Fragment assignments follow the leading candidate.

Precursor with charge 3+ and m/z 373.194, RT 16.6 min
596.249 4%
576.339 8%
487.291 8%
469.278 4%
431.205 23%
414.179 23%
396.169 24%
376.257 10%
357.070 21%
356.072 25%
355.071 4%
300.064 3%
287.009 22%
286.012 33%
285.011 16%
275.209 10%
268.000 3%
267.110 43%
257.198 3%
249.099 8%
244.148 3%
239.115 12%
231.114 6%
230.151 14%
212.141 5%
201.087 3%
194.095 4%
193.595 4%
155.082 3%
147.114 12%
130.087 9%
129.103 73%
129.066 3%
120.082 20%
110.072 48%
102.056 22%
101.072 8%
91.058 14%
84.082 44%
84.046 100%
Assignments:
ion	m/z
y1	147.114
y2	275.209
y3	376.257
y5	576.339
b2	267.110
b3	414.179
y1-H2O	129.103
y1-NH3	130.087
y2-H2O	257.198
y4-H2O	487.291
y4-H2O 2+	244.148
b2-H2O	249.099
b3-H2O	396.169
b5-NH3	596.249
a2	239.115
imm. E-H2O	84.046
imm. K-NH3	84.082
imm. Q	101.072
imm. E	102.056
imm. H	110.072
imm. F	120.082
Best candidate: HEFQAETKK (high)
Calculated monoisotopic mass: 1116.5564 Da | Share of listed intensity explained: 70% | Bonds covered: 6 of 8 | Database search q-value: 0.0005 | Protein match: Heat shock protein 75 kDa, mitochondrial (TRAP1, Q12931) | Location: 88-96 | Species: Homo sapiens | Residues whose order the peaks leave open: H1-E2, A5-E6

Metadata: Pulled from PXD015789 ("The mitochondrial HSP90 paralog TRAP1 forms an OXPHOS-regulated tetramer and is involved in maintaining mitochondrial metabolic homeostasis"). Sample from Homo sapiens. Proteins were digested with trypsin. Instrument and fragmentation method: Q Exactive, HCD.